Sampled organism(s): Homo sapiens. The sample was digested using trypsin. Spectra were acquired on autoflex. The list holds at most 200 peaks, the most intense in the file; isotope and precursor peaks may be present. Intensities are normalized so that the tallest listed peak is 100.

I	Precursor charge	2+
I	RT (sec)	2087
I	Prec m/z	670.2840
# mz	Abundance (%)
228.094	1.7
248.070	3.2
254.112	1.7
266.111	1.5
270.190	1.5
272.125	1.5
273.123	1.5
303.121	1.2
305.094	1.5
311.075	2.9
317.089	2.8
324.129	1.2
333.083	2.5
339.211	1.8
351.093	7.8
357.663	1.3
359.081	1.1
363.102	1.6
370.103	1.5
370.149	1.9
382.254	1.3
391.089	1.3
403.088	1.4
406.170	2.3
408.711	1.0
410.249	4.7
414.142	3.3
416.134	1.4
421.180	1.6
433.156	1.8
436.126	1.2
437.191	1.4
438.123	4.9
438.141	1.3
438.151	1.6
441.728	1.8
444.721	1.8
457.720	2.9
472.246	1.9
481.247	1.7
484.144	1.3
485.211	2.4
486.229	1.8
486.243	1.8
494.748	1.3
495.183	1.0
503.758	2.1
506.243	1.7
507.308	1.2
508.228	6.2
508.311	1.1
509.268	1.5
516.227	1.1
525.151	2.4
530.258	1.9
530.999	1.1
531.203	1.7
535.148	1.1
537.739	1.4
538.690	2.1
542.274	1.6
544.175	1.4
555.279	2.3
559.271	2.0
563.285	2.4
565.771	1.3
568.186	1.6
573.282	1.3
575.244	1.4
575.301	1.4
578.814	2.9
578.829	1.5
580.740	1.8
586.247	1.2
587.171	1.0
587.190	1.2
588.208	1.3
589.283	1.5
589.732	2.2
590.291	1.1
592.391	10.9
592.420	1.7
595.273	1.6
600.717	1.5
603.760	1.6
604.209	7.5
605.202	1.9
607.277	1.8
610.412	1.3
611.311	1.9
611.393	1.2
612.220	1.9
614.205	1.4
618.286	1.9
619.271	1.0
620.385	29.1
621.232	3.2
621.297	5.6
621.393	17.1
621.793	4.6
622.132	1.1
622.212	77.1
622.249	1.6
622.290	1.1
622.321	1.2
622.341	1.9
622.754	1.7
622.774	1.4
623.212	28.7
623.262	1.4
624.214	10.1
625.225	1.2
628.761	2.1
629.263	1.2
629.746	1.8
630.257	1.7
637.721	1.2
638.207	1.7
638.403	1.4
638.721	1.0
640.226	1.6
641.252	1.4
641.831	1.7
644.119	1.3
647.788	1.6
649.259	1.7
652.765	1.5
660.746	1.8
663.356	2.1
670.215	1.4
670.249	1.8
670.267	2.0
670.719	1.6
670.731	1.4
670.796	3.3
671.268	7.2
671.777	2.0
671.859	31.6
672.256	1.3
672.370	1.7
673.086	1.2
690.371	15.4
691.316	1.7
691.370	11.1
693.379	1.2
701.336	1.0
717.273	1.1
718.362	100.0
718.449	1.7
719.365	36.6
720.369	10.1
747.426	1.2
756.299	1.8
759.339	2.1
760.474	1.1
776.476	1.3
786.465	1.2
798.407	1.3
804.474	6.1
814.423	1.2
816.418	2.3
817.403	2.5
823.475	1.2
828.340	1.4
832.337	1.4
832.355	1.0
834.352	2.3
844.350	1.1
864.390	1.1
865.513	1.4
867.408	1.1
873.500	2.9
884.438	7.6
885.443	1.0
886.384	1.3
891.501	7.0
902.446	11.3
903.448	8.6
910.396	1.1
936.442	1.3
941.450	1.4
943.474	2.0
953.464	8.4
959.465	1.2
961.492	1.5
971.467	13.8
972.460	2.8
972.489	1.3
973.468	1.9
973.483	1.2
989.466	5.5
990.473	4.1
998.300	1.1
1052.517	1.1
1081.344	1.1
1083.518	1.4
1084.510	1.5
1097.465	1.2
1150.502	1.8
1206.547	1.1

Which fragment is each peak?
718.362 (b6), 622.212 (y6), 719.365 (b6 isotope), 620.385 (b6-H3PO4), 621.393 (b6-H3PO4 isotope), 971.467 (b9-H2O), 902.446 (b8), 720.369 (b6 2nd isotope), 903.448 (b8 isotope), 351.093 (y3), 884.438 (b8-H2O), 604.209 (y6-H2O), 891.501 (b9-H3PO4), 508.228 (b4), 804.474 (b8-H3PO4), 621.297 (parent-H3PO4 2+), 989.466 (b9), 438.123 (y4), 410.249 (b4-H3PO4), 621.793 (parent-H3PO4 2+ isotope), 990.473 (b9 isotope), 248.070 (int. SC[+57.0215]), 333.083 (y3-H2O), 525.151 (y5), 339.211 (b3-H3PO4), 486.243 (b9-H2O 2+), 603.760 (b11 2+), 270.190 (b2), 832.337 (y8), 437.191 (b3), 575.244 (b10 2+), 507.308 (b5-H3PO4), 717.273 (y7-H2O), 885.443 (b8-H2O isotope), 701.336 (b6-NH3)

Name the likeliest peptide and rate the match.
RLS[+79.9663]APLPSSC[+57.0215]GD, firm

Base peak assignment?
The ion b6 gives the peak at m/z 718.362; it corresponds to the first 6 residues (RLSAPL), charge 1+.